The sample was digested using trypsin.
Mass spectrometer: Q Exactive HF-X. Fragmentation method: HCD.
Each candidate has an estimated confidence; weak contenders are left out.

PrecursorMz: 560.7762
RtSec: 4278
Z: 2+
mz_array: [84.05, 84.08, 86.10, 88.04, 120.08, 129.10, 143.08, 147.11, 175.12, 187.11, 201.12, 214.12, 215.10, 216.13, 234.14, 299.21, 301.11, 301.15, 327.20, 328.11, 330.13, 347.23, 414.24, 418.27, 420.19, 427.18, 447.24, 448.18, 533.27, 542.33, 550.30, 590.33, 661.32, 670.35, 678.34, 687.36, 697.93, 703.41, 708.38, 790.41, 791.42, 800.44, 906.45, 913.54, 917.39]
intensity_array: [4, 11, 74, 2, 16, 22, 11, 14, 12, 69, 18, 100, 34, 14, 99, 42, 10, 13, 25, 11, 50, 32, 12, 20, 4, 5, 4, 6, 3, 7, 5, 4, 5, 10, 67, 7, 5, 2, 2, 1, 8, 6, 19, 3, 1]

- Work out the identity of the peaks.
  175.12 y1 +R
678.34 y5
791.42 y6 +I
906.45 y7 +D
215.10 b2 +DV
330.13 b3 +D
661.32 y5-17
88.04 a1
187.11 a2
84.05 imm(Q-17)
86.10 imm(L/I)
120.08 imm(F)

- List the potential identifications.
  {"DVDIPQFMR": "98%"}

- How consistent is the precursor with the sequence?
  Against the calculated m/z of 560.7764, the error is -0.4 ppm.